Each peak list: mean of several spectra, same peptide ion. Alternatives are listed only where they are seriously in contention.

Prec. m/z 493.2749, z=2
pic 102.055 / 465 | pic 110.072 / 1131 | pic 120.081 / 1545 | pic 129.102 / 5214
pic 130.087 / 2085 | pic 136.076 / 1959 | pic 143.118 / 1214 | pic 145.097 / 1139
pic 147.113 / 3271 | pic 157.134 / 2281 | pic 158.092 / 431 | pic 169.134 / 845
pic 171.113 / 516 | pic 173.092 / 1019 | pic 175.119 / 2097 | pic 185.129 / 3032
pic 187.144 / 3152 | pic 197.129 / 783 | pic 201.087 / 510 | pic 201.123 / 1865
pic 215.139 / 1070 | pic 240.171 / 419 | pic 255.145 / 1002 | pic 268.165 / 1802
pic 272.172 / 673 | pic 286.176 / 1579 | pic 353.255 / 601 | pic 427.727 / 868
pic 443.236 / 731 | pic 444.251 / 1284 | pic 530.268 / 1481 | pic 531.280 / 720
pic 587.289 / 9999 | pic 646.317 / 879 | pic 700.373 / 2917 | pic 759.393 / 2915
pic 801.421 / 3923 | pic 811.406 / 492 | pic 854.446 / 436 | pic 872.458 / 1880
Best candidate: IATLGSGNPR (prob. 0.99)
Calculated mass: 984.5352 Da; Explained intensity: 64%; Bonds covered: 8 of 9; Source protein: Uncharacterized fimbrial-like protein YdeQ (ydeQ, P77588); Residues: 157-166; Species: Escherichia coli
Labelled peaks:
y1 +R 175.119
y2 +P 272.172
y4 +GN 443.236
y5 +S 530.268
y6 +G 587.289
y7 +L 700.373
y8 +T 801.421
y9 +A 872.458
b2 +IA 185.129
b3 +T 286.176
y1-NH3 158.092
y2-NH3 255.145
y9-H2O 854.446
y9-H2O²⁺ 427.727
b3-H2O 268.165
a2 157.134
int(LG-CO) 143.118
int(AT-CO) 145.097
int(LG) 171.113
int(AT) 173.092
int(TL-CO) 187.144
int(TL-H2O) 197.129
int(TL) 215.139
y5+i 531.280

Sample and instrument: Sampled organism(s): Escherichia coli. The data were collected using HCD fragmentation.